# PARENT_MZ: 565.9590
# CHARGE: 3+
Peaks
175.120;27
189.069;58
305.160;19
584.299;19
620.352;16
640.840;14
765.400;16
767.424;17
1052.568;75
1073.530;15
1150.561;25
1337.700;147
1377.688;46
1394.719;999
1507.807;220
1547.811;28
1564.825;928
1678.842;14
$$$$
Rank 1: MGIGGLDREFNAIFR (99%)
PTMs: none | Elemental formula: C75H118N22O21S | Backbone bonds with an ion: 10 of 14 | Precursor neutral mass: 1694.855 Da | Order not shown by the fragments: R8-E9, N11-F14
Fragment annotation:
175.120,y1
189.069,b2
305.160,y2-NH3
584.299,y9++
620.352,y5
640.840,y10++
767.424,y6
1052.568,y8
1150.561,y9-NH3
1337.700,y11
1377.688,y12-NH3
1394.719,y12
1507.807,y13
1547.811,y14-NH3
1564.825,y14

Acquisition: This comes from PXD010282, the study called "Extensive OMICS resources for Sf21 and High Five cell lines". The study's record names Spodoptera frugiperda and Trichoplusia ni. The sample: strain: High Five; material: cells; extract: tryptic peptides, high pH reversed-phase prefractionated; method: MaxQuant Andromeda peak list, HCD FTMS. The proteins underwent trypsin digestion. Fragment peaks have been charge-reduced to 1+ wherever their charge could be determined.